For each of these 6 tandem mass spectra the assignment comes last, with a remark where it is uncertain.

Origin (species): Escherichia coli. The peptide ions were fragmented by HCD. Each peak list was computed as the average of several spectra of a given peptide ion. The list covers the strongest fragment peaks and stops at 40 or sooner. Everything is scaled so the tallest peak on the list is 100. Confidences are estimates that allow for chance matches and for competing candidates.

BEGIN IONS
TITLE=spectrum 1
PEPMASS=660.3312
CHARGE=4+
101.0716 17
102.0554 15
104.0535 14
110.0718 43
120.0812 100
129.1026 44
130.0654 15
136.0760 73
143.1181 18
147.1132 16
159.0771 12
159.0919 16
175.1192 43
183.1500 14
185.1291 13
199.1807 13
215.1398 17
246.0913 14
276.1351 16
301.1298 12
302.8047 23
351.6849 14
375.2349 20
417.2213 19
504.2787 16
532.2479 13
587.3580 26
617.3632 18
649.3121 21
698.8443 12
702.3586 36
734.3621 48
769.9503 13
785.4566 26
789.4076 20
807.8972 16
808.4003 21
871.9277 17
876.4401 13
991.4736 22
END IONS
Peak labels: 101.0716 is immonium Q, 102.0554 is immonium E, 104.0535 is immonium M, 120.0812 is immonium F, 175.1192 is y1, 246.0913 is b2, 375.2349 is y3, 504.2787 is y4, 617.3632 is y5, 789.4076 is y7, 876.4401 is y8, 991.4736 is y9
Sequence: MNELDGIKQFTTVVADSGDIESIR
Estimated confidence: high, 90%
Modified residues: none
Share of listed intensity explained: 33%

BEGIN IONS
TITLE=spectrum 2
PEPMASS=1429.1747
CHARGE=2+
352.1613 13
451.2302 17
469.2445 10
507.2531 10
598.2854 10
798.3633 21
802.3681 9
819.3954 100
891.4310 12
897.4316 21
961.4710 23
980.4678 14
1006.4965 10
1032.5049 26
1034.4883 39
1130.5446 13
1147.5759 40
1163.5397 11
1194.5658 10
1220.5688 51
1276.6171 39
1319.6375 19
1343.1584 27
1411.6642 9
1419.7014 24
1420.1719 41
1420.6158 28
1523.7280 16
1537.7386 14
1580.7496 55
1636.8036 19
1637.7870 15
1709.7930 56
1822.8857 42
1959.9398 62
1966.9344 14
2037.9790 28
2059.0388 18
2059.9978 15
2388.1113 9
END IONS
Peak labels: 352.1613 is b4-H2O, 451.2302 is b5-H2O, 469.2445 is b5, 507.2531 is y5, 598.2854 is b6, 798.3633 is b8, 802.3681 is y9-NH3, 819.3954 is y9, 897.4316 is b9, 961.4710 is y11, 1006.4965 is a10, 1032.5049 is y12, 1034.4883 is b10, 1130.5446 is y24^2, 1147.5759 is b11, 1163.5397 is y13, 1220.5688 is y14, 1276.6171 is b12, 1319.6375 is y15, 1420.1719 is precursor-H2O^2, 1637.7870 is b16, 2059.9978 is y22
Sequence: GNPTVEAEVHLEGGF[+0.9840]VGMAAAPSGASTGSR
Estimated confidence: high, 90%
Modified residues: deamidation on F15
Share of listed intensity explained: 55%

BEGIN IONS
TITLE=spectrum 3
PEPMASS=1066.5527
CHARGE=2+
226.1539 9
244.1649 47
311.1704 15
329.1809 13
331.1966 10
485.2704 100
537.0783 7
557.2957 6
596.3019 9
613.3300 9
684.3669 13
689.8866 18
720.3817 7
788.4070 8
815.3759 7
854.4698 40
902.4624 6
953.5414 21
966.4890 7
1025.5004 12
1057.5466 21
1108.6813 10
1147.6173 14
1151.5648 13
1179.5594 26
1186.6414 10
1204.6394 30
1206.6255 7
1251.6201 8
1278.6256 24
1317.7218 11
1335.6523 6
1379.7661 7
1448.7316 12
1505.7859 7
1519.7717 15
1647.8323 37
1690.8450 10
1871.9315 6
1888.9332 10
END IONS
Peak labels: 226.1539 is y2-H2O, 244.1649 is y2, 311.1704 is b3-H2O, 329.1809 is b3, 331.1966 is y3, 485.2704 is y5, 557.2957 is b5, 596.3019 is y6-NH3, 613.3300 is y6, 684.3669 is y7, 788.4070 is y15^2, 815.3759 is b7, 854.4698 is y9, 902.4624 is y17^2, 953.5414 is y10, 966.4890 is y18^2, 1057.5466 is precursor-H2O^2, 1147.6173 is y11, 1151.5648 is a10, 1179.5594 is b10, 1204.6394 is y12, 1278.6256 is b11, 1317.7218 is y13, 1335.6523 is b12, 1448.7316 is b13, 1519.7717 is b14, 1647.8323 is b15, 1690.8450 is y16, 1888.9332 is b18
Sequence: VTQLDEELGH[+57.0215]VGLAQPGSPK
Estimated confidence: very high, 99%
Modified residues: carbamidomethylation on H10
Share of listed intensity explained: 85%

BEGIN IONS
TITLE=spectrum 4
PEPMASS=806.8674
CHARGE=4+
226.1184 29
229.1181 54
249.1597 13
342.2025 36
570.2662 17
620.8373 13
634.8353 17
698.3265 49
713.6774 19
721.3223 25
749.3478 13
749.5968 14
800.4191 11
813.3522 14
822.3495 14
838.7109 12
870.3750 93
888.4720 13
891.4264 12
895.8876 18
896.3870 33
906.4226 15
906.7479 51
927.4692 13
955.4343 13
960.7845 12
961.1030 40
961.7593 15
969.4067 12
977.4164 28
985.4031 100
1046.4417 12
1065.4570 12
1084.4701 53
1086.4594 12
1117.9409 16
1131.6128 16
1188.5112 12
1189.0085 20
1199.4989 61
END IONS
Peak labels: 229.1181 is b2, 342.2025 is b3, 570.2662 is y4, 698.3265 is y5, 813.3522 is y6, 870.3750 is y7, 891.4264 is b15^2, 961.7593 is y24^3, 969.4067 is y16-H2O^2, 985.4031 is y8
Sequence: LDLYGK[+58.0055]VDGLHYFSDNKSEDGDQTYMR
Estimated confidence: high, 90%
Modified residues: carboxymethylation on K6
Share of listed intensity explained: 39%

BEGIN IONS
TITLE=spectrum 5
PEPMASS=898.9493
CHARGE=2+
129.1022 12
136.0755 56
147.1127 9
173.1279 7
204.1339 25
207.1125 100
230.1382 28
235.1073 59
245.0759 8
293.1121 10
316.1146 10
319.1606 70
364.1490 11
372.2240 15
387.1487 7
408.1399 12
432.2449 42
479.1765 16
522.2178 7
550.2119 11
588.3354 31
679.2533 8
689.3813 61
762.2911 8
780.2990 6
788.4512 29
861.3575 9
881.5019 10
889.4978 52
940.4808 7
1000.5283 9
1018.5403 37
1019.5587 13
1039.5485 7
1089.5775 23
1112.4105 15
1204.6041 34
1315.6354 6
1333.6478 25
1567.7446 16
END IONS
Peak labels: 129.1022 is y1-H2O, 147.1127 is y1, 173.1279 is a2, 940.4808 is y9, 1039.5485 is y10
Sequence: SLDEGQKVSF[+0.9840]TIESGAK
Estimated confidence: low, 60%
Also possible: anything else (low, 40%)

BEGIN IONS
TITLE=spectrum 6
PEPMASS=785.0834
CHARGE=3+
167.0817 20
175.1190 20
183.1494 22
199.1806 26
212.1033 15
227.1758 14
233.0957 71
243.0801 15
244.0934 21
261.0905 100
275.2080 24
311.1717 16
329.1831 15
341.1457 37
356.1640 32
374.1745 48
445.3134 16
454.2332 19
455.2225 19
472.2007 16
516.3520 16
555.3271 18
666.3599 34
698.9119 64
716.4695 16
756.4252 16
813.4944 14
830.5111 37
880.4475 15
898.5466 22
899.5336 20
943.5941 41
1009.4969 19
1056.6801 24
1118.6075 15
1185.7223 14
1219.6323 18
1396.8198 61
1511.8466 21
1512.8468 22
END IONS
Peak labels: 175.1190 is y1, 666.3599 is b6-H2O, 899.5336 is y8
Sequence: ELRDAVADEVLENLLQVSPSR
Estimated confidence: low, 60%
Also possible: anything else (low, 40%)